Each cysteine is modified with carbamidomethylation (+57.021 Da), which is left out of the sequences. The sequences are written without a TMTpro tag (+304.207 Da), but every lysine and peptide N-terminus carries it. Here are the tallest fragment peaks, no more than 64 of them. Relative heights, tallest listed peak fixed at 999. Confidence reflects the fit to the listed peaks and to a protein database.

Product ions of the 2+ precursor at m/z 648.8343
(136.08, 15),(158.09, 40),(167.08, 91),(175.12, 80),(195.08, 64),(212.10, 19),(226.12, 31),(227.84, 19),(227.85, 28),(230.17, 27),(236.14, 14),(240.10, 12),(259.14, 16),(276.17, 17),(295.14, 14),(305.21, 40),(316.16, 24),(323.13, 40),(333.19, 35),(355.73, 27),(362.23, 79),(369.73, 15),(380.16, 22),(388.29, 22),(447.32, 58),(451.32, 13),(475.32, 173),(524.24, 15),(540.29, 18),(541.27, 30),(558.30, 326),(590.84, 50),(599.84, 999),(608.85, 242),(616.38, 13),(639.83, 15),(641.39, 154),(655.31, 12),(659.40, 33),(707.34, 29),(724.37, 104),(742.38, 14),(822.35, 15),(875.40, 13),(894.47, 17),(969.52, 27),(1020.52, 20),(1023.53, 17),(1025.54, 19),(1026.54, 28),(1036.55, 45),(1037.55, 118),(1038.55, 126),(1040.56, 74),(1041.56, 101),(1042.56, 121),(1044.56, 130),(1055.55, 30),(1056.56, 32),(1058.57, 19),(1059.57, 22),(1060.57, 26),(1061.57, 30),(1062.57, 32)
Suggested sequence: GLPS(+79.97)PQGTR
Estimated confidence: almost certain
Mods: phosphorylation on S4
Matched intensity: 54%
Bond coverage: 6 of 8
Protein's organism: Homo sapiens
Matched peaks:
- y1+, 175.12
- y2+, 276.17
- y3+, 333.19
- y5+, 558.30
- y7+, 822.35
- b1+, 362.23
- b2+, 475.32
- y1-NH3+, 158.09
- y2-NH3+, 259.14
- y3-NH3+, 316.16
- y5-H2O+, 540.29
- y5-NH3+, 541.27
- y7-H3PO4+, 724.37
- b4-H3PO4+, 641.39
- a2+, 447.32
- p-H3PO4++, 599.84
- p-H2O++, 639.83
- int(PQ), 226.12
- tag ion, 305.21

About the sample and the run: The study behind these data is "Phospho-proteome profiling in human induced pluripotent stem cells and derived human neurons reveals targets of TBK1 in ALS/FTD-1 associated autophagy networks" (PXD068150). Species sampled: Homo sapiens. Experimental condition: method: TMTpro 18-plex, Orbitrap HCD MS2. Digestion of the proteins employed trypsin. For these spectra the fragmentation method was HCD.